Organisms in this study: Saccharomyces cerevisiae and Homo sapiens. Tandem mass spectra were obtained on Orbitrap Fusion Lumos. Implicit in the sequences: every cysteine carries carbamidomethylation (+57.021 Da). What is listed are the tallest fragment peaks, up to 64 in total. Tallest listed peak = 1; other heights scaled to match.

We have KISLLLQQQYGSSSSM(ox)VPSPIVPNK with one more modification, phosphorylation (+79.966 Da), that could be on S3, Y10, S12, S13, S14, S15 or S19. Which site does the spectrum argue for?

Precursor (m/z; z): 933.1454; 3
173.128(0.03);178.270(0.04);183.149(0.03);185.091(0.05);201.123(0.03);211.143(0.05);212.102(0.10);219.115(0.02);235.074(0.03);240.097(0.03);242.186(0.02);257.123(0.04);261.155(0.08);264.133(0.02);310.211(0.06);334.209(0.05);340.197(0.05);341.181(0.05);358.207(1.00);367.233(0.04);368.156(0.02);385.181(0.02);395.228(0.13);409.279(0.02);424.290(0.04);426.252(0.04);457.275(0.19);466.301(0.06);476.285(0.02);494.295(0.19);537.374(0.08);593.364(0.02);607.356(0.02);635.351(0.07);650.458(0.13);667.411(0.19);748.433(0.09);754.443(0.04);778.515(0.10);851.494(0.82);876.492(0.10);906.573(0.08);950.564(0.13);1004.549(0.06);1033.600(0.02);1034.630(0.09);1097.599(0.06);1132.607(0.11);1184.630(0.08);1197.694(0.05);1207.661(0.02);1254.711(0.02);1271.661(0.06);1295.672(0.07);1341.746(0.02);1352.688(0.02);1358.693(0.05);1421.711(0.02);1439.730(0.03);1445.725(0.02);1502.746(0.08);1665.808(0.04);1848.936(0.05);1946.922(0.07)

The modification must be on S3, not on Y10, to fit b(6) at 748.433, b(7) at 876.492 and b(9) at 1132.607. Evidence: b(6) at 748.433, b(7) at 876.492 and b(9) at 1132.607. Fits S3. Does not fit S12. For b(6) at 748.433, b(7) at 876.492 and b(9) at 1132.607, S3 gives a match and placement on S13 gives none. Modification site S3, peptide KIS(ph)LLLQQQYGSSSSM(ox)VPSPIVPNK.

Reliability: 99%
Labelled peaks:
261.16,y(2)
358.21,y(3)
457.28,y(4)
667.41,y(6)
334.21,y(6)^2+
754.44,y(7)
851.49,y(8)
426.25,y(8)^2+
950.56,y(9)
1097.60,y(10)
1184.63,y(11)
1271.66,y(12)
1358.69,y(13)
1445.73,y(14)
1502.75,y(15)
1665.81,y(16)
242.19,b(2)
635.35,b(5)
748.43,b(6)
876.49,b(7)
1004.55,b(8)
1132.61,b(9)
1295.67,b(10)
1352.69,b(11)
1439.73,b(12)
1946.92,b(17)
340.20,y(3)-H2O
341.18,y(3)-NH3
1033.60,y(10)-CH4SO
1207.66,y(12)-CH4SO
424.29,b(4)-H3PO4
537.37,b(5)-H3PO4
650.46,b(6)-H3PO4
778.52,b(7)-H3PO4
906.57,b(8)-H3PO4
1034.63,b(9)-H3PO4
1197.69,b(10)-H3PO4
1254.71,b(11)-H3PO4
1341.75,b(12)-H3PO4
1421.71,b(12)-H2O
1848.94,b(17)-H3PO4
607.36,a(5)
183.15,internal PI-CO
185.09,internal PS
211.14,internal PI
212.10,internal PN
235.07,internal SM(ox)
257.12,internal QQ
310.21,internal PIV
385.18,internal QQQ
395.23,internal PSPI
494.30,internal PSPIV